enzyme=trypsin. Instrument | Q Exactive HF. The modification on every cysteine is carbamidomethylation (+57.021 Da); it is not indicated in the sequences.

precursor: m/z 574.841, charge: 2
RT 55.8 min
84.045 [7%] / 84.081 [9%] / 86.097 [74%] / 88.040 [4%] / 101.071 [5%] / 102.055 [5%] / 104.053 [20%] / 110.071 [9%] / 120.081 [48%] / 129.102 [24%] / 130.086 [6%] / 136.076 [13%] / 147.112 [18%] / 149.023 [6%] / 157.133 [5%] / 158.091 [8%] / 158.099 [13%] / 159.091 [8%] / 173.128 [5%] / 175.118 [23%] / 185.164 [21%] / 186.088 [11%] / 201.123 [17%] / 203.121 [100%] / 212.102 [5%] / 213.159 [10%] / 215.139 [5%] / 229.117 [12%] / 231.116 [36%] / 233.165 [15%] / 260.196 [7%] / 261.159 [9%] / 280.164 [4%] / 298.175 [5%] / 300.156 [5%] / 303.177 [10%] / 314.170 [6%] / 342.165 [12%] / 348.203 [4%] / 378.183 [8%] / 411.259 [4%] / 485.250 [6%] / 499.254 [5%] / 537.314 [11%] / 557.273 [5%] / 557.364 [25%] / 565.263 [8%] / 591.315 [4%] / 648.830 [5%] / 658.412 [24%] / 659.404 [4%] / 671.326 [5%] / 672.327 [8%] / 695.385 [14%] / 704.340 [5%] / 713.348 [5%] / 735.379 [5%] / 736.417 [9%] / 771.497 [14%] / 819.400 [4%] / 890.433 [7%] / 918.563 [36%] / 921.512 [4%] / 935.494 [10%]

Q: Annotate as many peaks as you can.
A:
  203.121 a2+
  86.097 imm. L/I
  120.081 imm. F
  918.563 y8+
  231.116 b2+
  557.364 y5+
  129.102 y1-H2O+
  658.412 y6+
  185.164 internal VI-CO
  104.053 imm. M
  147.112 y1+
  201.123 internal TV
  233.165 internal FL-CO
  771.497 y7+
  213.159 internal VI
  261.159 internal FL
  84.081 imm. K-NH3
  378.183 b3+
  260.196 y2+
  130.086 y1-NH3+
  300.156 internal TPT
  215.139 internal LT
  173.128 internal TV-CO
  298.175 internal PTV
  411.259 internal PTVI
  280.164 internal PTV-H2O

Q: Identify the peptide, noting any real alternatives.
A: MVFLTPTVIK [0.99]

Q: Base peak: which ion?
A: The peak at m/z 203.121 is the ion a2+, which here means the first 2 residues (MV), charge 1+, minus CO.

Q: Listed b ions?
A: b2 and b3.

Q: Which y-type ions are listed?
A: y1, y2, y5, y6, y7 and y8.